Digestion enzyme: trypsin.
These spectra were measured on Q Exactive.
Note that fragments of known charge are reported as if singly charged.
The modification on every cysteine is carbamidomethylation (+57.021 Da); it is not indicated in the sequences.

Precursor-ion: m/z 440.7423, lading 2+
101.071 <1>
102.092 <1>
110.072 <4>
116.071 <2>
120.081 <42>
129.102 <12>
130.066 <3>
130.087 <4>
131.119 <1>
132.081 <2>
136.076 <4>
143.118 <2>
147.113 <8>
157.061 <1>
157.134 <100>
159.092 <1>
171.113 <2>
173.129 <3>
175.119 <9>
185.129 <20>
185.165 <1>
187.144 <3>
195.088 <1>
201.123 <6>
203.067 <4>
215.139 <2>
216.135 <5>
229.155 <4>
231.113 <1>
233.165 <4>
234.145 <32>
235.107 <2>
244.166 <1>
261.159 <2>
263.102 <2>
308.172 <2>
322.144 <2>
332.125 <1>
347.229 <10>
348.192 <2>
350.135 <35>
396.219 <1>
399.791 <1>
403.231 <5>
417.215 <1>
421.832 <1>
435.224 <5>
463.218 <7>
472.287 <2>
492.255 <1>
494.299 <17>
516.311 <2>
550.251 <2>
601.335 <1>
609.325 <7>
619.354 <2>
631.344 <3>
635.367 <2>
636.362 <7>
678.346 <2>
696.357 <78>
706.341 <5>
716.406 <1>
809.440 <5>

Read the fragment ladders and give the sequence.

The 2+ precursor at m/z 440.7423 corresponds to a neutral mass of 879.470 Da.

Start at 19.018 (water plus a proton) and follow the y series from the C-terminus:
y1 147.113: +128.095 = K
y2 234.145: +87.032 = S
y3 347.229: +113.084 = L/I
y4 494.299: +147.070 = F
y5 609.325: +115.026 = D
y6 696.357: +87.032 = S
y7 809.440: +113.083 = L/I
Last y ion to whole peptide (MH+): 71.04 = A

The matching sequence is ALSDFISK, which has a calculated mass of 879.470 Da. These steps cannot tell L from I.

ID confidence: near certain, 99%
Peak identities:
Imm-F	120.081
y1-H2O	129.102
y1-NH3	130.087
y1	147.113
a2	157.134
int. LS-CO	173.129
b2	185.129
int. LS	201.123
int. SD	203.067
y2-H2O	216.135
int. FI-CO	233.165
y2	234.145
int. DF-CO	235.107
a3	244.166
int. FI	261.159
int. DF	263.102
int. SDF-H2O	332.125
y3	347.229
int. FIS	348.192
int. SDF	350.135
y7-H2O++	396.219
int. LSDF	463.218
y4	494.299
y5	609.325
y6-H2O	678.346
y6	696.357
y7	809.440